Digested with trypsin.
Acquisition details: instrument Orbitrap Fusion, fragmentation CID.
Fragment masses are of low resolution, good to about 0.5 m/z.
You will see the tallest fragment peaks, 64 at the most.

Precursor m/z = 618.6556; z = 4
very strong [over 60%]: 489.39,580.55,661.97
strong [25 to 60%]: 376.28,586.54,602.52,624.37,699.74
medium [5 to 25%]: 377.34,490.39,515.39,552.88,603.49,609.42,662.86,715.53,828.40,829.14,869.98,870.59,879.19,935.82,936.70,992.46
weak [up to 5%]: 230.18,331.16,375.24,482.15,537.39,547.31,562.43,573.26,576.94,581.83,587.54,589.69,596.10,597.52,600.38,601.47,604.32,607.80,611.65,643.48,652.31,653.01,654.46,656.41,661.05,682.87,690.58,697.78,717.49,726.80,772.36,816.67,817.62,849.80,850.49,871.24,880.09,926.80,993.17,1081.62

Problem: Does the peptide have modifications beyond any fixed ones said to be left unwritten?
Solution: Yes, a TMT 6/10/11-plex tag on the N-terminus, a TMT 6/10/11-plex tag on K1, a TMT 6/10/11-plex tag on K3 and a TMT 6/10/11-plex tag on K14.

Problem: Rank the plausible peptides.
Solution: [TMT6plex]-K[TMT6plex]EK[TMT6plex]PGSEVLTLLLK[TMT6plex]
ID confidence: confident, 99%
Close rivals: n/a

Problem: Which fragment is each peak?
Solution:
  661.97 b12+++
  489.39 y2
  376.28 y1
  602.52 y3
  699.74 b13+++ or y11++
  624.37 b11+++
  552.88 b9+++
  935.82 b11++
  490.39 y2 isotope
  992.46 b12++
  603.49 y3 isotope
  828.40 b9++
  377.34 y1 isotope
  715.53 y4
  816.67 y5
  537.39 b3++
  817.62 y5 isotope